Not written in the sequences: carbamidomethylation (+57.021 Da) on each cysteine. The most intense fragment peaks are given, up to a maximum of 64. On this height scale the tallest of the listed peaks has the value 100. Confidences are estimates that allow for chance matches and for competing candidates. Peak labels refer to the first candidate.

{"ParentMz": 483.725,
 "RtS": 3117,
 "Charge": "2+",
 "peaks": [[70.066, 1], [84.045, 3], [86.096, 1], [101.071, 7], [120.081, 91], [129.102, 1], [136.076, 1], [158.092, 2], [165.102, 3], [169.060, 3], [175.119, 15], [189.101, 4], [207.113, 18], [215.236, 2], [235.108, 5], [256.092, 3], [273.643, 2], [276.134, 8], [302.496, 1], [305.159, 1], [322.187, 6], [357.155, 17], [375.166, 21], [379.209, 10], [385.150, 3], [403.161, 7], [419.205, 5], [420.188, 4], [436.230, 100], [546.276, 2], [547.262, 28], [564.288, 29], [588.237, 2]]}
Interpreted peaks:
y_1 175.119
y_2 322.187
y_3 379.209
y_4 436.230
y_5 564.288
b_2 169.060
b_3 256.092
b_4 403.161
b_6 588.237
y_1-NH3 158.092
y_2-NH3 305.159
y_4-NH3 419.205
y_5-NH3 547.262
b_4-H2O 385.150
a_1 84.045
a_4 375.166
internal SF-CO 207.113
internal SF 235.108
internal FQ 276.134
internal GSFQ 420.188
immonium Q 101.071
immonium F 120.081
Proposed peptides:
1. (-17.03)-QGSFQGGFR, 0.99
Molecular formula: C43H59N13O13
Share of listed intensity explained: 92%
Observed mass: 965.435 Da
Stretches of unproven order: Q1-G2

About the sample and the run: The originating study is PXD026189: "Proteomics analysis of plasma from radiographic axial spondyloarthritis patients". Taxonomy: Homo sapiens. The digesting enzyme was trypsin. MS instrument: Q Exactive HF.